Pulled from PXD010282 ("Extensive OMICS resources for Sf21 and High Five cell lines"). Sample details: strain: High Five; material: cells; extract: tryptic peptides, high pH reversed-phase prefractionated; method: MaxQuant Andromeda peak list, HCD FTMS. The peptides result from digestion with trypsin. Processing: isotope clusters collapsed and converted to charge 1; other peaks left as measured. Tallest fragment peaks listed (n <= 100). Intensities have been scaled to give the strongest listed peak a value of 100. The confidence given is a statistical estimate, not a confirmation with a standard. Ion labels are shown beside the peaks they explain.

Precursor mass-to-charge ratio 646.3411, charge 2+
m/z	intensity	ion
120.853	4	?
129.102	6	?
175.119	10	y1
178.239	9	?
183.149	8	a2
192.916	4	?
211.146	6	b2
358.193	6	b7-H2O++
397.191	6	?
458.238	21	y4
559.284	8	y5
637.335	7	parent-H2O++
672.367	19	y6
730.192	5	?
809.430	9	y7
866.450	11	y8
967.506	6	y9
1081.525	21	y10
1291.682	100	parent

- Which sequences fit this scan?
  PLNTGHLTPADR
Assignment confidence: secure, 99%
Next best: none in contention

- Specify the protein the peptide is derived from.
  non-specific serine/threonine protein kinase (SFRICE_016819, A0A2H1V0Z5, Spodoptera frugiperda), residues 487 to 498 (shared; other genes: 2).